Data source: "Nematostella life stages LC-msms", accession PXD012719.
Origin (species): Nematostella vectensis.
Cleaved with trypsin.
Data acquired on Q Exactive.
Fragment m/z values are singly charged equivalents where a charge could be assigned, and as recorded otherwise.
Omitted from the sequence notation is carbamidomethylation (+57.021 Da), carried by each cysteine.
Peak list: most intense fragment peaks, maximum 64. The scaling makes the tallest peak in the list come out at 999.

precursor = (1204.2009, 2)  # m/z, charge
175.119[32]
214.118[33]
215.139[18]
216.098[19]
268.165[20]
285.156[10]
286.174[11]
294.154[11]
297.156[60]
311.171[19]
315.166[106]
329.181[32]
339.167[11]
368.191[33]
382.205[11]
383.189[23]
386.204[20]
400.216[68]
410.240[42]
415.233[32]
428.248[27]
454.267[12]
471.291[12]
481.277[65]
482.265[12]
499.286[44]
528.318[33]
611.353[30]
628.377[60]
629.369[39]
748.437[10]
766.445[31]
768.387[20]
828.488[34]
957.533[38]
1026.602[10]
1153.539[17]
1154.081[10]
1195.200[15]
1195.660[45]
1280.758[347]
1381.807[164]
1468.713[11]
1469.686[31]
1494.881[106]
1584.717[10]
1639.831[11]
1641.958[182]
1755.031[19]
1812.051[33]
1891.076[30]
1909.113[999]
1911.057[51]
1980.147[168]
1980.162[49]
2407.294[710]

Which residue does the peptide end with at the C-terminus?
Arginine, i.e. R.

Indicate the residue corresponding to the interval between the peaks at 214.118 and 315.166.
The spacing comes out at 101.048. That corresponds to threonine (T), residue mass 101.048.

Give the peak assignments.
175.119 -> y1 | 628.377 -> y5 | 828.488 -> y7 | 957.533 -> y8 | 1280.758 -> y11 | 1381.807 -> y12 | 1494.881 -> y13 | 1641.958 -> y14 | 1755.031 -> y15 | 1812.051 -> y16 | 1909.113 -> y17 | 1980.147 -> y18 | 214.118 -> b2 | 315.166 -> b3 | 428.248 -> b4 | 499.286 -> b5 | 766.445 -> b8 | 1026.602 -> b10 | 611.353 -> y5-NH3 | 297.156 -> b3-H2O | 410.240 -> b4-H2O | 481.277 -> b5-H2O | 482.265 -> b5-NH3 | 748.437 -> b8-H2O | 471.291 -> a5 | 1195.200 -> parent-H2O^2 | 215.139 -> int TI | 216.098 -> int NT | 268.165 -> int PGL | 286.174 -> int TIA | 311.171 -> int NTI-H2O | 329.181 -> int NTI | 400.216 -> int NTIA | 415.233 -> int PGLF | 454.267 -> int PEKV | 528.318 -> int PGLFL | 629.369 -> int PGLFLT

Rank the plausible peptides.
1. VNTIAPGLFLTPLLESLPEKVR | 0.99

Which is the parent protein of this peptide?
3-hydroxyacyl-CoA dehydrogenase type-2 (NEMVEDRAFT_v1g163220, A7RVM2), residues 191 to 212.

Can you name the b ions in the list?
b2, b3, b4, b5, b8 and b10.